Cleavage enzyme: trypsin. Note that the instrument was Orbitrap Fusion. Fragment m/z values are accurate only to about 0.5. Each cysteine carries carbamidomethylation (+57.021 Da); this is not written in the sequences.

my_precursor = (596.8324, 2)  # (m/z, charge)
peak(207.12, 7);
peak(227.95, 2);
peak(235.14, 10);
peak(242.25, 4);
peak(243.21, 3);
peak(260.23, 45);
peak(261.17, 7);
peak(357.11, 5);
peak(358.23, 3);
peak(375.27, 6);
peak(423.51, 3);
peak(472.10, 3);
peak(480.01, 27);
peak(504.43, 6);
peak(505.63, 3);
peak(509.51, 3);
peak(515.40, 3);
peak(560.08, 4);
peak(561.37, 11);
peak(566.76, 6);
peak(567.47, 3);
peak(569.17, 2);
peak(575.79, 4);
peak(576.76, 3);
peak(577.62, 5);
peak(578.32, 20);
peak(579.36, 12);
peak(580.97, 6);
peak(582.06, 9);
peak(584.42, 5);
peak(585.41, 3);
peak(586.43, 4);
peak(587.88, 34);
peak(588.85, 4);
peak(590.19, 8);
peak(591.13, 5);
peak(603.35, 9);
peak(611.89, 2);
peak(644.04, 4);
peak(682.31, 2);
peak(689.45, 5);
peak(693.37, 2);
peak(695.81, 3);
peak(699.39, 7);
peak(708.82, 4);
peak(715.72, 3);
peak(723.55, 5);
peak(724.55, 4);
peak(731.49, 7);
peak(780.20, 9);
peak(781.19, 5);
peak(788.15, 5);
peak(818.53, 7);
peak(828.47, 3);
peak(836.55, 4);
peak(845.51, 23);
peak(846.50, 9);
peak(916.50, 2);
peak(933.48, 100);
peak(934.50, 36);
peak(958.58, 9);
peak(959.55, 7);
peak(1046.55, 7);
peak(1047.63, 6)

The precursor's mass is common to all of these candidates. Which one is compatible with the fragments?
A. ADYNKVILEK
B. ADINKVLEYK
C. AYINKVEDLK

Option C. Matched fragment ions of the b and y series: 2 for A, 2 for B and 16 for C.

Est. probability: 0.99
Assignments:
m/z 260.23: y2
m/z 375.27: y3
m/z 504.43: y4
m/z 603.35: y5
m/z 731.49: y6
m/z 845.51: y7
m/z 958.58: y8
m/z 480.01: y8^2
m/z 561.37: y9^2
m/z 235.14: b2
m/z 689.45: b6
m/z 818.53: b7
m/z 933.48: b8
m/z 1046.55: b9
m/z 242.25: y2-H2O
m/z 586.43: y5-NH3
m/z 828.47: y7-NH3
m/z 916.50: b8-NH3
m/z 207.12: a2
m/z 587.88: precursor-H2O^2
m/z 846.50: y7 iso1
m/z 934.50: b8 iso1